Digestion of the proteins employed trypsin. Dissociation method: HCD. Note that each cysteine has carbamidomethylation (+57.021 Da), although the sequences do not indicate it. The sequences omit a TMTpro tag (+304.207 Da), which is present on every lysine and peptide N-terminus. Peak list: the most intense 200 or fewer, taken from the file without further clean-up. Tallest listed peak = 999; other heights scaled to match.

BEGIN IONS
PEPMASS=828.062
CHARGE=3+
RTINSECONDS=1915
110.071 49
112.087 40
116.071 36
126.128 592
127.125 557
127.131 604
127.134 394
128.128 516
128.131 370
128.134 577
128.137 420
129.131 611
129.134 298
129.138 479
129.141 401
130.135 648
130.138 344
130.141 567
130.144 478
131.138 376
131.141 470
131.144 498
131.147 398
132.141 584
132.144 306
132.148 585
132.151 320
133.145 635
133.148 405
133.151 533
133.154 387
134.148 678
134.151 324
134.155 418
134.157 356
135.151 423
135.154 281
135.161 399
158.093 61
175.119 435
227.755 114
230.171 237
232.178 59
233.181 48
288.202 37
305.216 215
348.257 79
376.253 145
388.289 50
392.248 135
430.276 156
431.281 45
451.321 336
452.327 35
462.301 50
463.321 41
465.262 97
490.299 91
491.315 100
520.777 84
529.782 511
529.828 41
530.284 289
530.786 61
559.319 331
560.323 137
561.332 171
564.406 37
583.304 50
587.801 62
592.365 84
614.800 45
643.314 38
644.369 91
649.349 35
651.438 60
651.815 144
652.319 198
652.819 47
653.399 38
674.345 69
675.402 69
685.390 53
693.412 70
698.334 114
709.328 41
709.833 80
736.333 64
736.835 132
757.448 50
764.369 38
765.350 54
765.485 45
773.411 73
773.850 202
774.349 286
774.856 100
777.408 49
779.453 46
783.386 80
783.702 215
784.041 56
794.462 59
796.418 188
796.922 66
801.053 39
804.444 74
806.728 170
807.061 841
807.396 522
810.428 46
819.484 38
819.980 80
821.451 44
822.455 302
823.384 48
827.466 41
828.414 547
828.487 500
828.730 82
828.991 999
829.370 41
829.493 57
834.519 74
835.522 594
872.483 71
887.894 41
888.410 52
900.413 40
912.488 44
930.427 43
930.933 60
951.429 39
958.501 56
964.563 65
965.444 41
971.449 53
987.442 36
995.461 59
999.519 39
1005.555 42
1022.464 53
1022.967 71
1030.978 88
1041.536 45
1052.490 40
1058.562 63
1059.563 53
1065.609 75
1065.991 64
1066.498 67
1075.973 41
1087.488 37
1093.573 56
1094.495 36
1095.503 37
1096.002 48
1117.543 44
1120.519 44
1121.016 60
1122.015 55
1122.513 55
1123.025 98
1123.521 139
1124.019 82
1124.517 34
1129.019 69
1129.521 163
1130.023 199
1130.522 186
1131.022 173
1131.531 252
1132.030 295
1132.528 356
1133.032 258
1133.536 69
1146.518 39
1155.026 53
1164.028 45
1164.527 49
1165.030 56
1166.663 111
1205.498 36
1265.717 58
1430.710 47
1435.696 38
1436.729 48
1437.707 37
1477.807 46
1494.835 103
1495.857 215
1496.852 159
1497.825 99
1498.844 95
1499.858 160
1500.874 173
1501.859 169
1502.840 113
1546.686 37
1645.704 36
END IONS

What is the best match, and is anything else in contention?
ANAM[Oxidation]LDEDEDERVDEAALR (prob. 99%)

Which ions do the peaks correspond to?
175.119: y1; 288.202: y2; 430.276: y4; 559.319: y5; 674.345: y6; 773.411: y7; 465.262: y8²⁺; 1058.562: y9; 529.782: y9²⁺; 651.815: y11²⁺; 709.328: y12²⁺; 1546.686: y13; 773.850: y13²⁺; 887.894: y15²⁺; 376.253: b1; 490.299: b2; 561.332: b3; 821.451: b5; 158.093: y1-NH3; 912.488: y8-NH3; 1041.536: y9-NH3; 520.777: y9-H2O²⁺; 765.350: y13-NH3²⁺; 644.369: b4-CH4SO; 757.448: b5-CH4SO; 872.483: b6-CH4SO; 348.257: a1; 462.301: a2; 806.728: precursor-CH4SO³⁺; 112.087: imm(R-NH3); 305.216: whole tag; 126.128: reporter ion; 127.125: reporter ion; 127.131: reporter ion; 127.134: reporter ion; 128.128: reporter ion; 128.131: reporter ion; 128.134: reporter ion; 128.137: reporter ion; 129.131: reporter ion; 129.134: reporter ion; 129.138: reporter ion; 129.141: reporter ion; 130.135: reporter ion; 130.138: reporter ion; 130.141: reporter ion; 130.144: reporter ion; 131.138: reporter ion; 131.141: reporter ion; 131.144: reporter ion; 131.147: reporter ion; 132.141: reporter ion; 132.144: reporter ion; 132.148: reporter ion; 132.151: reporter ion; 133.145: reporter ion; 133.148: reporter ion; 133.151: reporter ion; 133.154: reporter ion; 134.148: reporter ion; 134.151: reporter ion; 134.155: reporter ion; 134.157: reporter ion; 135.151: reporter ion; 135.154: reporter ion; 135.161: reporter ion; 431.281: y4 13C; 530.284: y9²⁺ 13C; 530.786: y9²⁺ 13C2; 560.323: y5 13C; 652.319: y11²⁺ 13C; 652.819: y11²⁺ 13C2; 774.349: y13²⁺ 13C; 774.856: y13²⁺ 13C2; 1059.563: y9 13C

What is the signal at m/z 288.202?
m/z 288.202 corresponds to y2, i.e. the last 2 residues (LR), charge 1+.

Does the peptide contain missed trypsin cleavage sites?
Yes: after R12 (1 in all).

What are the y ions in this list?
y1, y2, y4, y5, y6, y7, y8, y9, y11, y12, y13 and y15.